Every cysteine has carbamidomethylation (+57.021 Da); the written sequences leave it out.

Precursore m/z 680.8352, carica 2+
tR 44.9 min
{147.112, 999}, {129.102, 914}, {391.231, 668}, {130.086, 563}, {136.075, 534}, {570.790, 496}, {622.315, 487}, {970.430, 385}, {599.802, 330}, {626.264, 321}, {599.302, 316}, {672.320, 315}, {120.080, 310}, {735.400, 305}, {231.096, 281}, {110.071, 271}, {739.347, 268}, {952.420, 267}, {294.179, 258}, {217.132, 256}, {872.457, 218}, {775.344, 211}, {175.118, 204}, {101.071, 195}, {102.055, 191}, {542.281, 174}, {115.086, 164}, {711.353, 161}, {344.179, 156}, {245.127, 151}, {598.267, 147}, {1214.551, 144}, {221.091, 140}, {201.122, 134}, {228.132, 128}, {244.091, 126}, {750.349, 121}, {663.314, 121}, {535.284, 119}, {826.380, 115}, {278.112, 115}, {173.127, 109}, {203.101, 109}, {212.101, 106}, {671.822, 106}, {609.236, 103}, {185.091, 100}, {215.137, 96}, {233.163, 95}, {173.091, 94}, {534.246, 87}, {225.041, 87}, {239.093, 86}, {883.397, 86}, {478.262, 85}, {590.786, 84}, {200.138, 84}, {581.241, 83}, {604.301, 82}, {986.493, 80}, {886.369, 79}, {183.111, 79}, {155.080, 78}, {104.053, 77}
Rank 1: YGGPNHISGSPFK
ID confidence: 0.99
Modifications: none; Explained intensity: 80%; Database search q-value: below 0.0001; From protein: Filamin B (FLNB, A0A671XTP3); Residues: 2474-2486; Species: Sparus aurata
Fragment annotation: y1 147.112 | y1-18 129.102 | y3 391.231 | y1-17 130.086 | imm. Y 136.075 | y11^2+ 570.790 | y6 622.315 | b10 970.430 | y12^2+ iso1 599.802 | b6 626.264 | y12^2+ 599.302 | parent-17^2+ 672.320 | imm. F 120.080 | y7 735.400 | imm. H 110.071 | b7 739.347 | b10-18 952.420 | y2 294.179 | int. PF-28 217.132 | y8 872.457 | y10^2+ 542.281 | a7 711.353 | int. PF 245.127 | a6 598.267 | b12 1214.551 | b2 221.091 | int. IS 201.122 | y5 535.284 | b8 826.380 | b3 278.112 | int. IS-28 173.127 | int. PN 212.101 | parent-18^2+ 671.822 | b6-17 609.236 | int. SP 185.091 | b11^2+ 534.246 | b9 883.397 | y4 478.262 | y12-17^2+ 590.786 | y6-18 604.301 | y9 986.493 | int. IS-18 183.111 | int. GP 155.080

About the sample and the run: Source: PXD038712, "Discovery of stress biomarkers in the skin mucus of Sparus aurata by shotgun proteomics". Sample: Sparus aurata. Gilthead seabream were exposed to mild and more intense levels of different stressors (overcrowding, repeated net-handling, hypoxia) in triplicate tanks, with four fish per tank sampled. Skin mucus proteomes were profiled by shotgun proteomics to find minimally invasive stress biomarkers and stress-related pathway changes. Sample details: material: skin mucus; treatment: hypoxia. Digest: trypsin. Spectra were acquired on Q Exactive.